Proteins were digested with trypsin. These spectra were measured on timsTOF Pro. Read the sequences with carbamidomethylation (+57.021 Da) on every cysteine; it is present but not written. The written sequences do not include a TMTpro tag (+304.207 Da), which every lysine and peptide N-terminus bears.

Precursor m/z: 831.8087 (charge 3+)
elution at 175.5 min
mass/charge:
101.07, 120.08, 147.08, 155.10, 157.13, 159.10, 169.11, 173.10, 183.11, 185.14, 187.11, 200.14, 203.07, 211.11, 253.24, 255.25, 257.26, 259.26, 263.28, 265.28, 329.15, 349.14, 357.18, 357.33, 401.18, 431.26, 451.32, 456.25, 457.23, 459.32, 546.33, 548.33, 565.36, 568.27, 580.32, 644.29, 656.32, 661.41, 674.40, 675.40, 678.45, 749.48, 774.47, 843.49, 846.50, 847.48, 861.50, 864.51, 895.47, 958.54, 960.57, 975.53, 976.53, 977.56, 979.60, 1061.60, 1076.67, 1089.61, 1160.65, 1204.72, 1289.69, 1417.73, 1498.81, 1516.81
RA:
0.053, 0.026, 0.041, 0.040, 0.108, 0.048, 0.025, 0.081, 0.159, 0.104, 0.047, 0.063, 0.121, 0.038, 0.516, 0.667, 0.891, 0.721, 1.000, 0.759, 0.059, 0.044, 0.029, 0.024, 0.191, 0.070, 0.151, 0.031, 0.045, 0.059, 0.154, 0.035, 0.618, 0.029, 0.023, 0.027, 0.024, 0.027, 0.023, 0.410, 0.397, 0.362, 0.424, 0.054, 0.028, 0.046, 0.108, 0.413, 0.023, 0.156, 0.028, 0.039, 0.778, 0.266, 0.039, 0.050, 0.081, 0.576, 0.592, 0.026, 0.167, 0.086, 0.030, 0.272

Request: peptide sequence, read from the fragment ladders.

The precursor appears at m/z 831.8087 with charge 3+; its neutral mass is 2492.404 Da.

We read the y series from the C-terminus, starting from water plus a proton (19.018):
y1 451.32: +432.30 = K(+304.21)
y2 565.36: +114.04 = N
y3 678.45: +113.09 = L/I
y4 749.48: +71.03 = A
y5 864.51: +115.03 = D
y7 1076.67: +212.16 = maybe L/I + V; order not shown
y8 1204.72: +128.05 = Q
MH+ minus the last y ion: 1288.69 = unidentified residues

Reading the b ions from the N-terminus, with a proton (1.007) as the start:
b 675.40: +674.39 = unidentified residues
b 774.47: +99.07 = V
b 861.50: +87.03 = S
b 976.53: +115.03 = D
b 1089.61: +113.08 = L/I
b 1160.65: +71.04 = A
b 1289.69: +129.04 = E
b 1516.81: +227.12 = maybe A + R, or L/I + N, or Q + V; order not shown

Across the two ladders, b 1516.81 to the complement of y 1076.67: 99.06 = V
Across the two ladders, b 1516.81 to the complement of y 864.51: 113.10 = L/I

Combined: <gap 674.39>VSDLAEQVLDALNK. These steps give only the mass of each gap. L stands for leucine or isoleucine, which have the same mass.

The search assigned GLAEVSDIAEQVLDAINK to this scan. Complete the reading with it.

- [TMTpro]-GLAE: calculated 674.392, observed 674.39
Whole peptide: calculated 2492.398 Da, measured 2492.404.

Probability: 99%
Assigned peaks: 187.11 is int. VS | 451.32 is y(1) | 548.33 is y(2)-NH3 | 565.36 is y(2) | 675.40 is b(4) | 678.45 is y(3) | 749.48 is y(4) | 774.47 is b(5) | 843.49 is b(6)-H2O | 846.50 is y(5)-H2O | 847.48 is y(5)-NH3 | 861.50 is b(6) | 864.51 is y(5) | 960.57 is y(6)-NH3 | 976.53 is b(7) | 1076.67 is y(7) | 1089.61 is b(8) | 1160.65 is b(9) | 1204.72 is y(8) | 1289.69 is b(10) | 1498.81 is b(12)-H2O | 1516.81 is b(12)